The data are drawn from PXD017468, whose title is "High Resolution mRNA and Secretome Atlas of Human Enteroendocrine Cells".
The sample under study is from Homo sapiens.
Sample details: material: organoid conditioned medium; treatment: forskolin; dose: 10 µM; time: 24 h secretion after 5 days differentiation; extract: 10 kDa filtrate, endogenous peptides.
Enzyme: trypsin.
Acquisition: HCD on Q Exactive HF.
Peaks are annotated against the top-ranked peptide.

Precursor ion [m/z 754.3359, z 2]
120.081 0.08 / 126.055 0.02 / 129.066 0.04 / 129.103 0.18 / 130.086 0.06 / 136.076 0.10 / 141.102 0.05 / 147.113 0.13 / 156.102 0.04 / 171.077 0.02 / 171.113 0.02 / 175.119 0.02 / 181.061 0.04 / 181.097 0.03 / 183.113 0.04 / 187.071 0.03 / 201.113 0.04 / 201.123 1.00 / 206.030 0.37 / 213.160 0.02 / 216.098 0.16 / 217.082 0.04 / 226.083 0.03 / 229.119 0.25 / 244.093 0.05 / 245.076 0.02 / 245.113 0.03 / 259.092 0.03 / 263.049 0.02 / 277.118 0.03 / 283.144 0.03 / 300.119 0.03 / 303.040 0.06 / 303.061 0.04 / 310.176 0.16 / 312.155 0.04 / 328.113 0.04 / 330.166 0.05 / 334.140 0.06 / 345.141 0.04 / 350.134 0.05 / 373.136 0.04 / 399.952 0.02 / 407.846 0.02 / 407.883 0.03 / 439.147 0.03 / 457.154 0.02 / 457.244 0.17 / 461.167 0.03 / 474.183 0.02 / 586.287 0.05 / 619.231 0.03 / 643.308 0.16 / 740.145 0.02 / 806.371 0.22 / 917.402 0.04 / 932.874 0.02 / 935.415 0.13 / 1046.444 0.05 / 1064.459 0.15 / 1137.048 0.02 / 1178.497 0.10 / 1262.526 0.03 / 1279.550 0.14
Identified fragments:
mz,ion
147.113,y1
310.176,y2
457.244,y3
586.287,y4
643.308,y5
806.371,y6
935.415,y7
1064.459,y8
1178.497,y9
1279.550,y10
229.119,b2
330.166,b3
129.103,y1-H2O
130.086,y1-NH3
917.402,y7-H2O
1046.444,y8-H2O
1262.526,y10-NH3
312.155,b3-H2O
201.123,a2
187.071,internal GE
216.098,internal TN
226.083,internal NE-H2O
244.093,internal NE
259.092,internal EE
277.118,internal EF
334.140,internal GEF
345.141,internal TNE
350.134,internal EYG
373.136,internal NEE
474.183,internal TNEE
120.081,imm F
136.076,imm Y
Match: DITNEEYGEFYK
Conf.: near certain
Mods: none
Calculated mass: 1506.6515 Da
Error: +3.8 ppm
Bonds covered: 10 of 11
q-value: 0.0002
Protein match: Heat shock protein HSP 90-alpha (HSP90AA1, P07900)
Residues: 303-314
Species: Homo sapiens
Order not shown by the fragments: D1-I2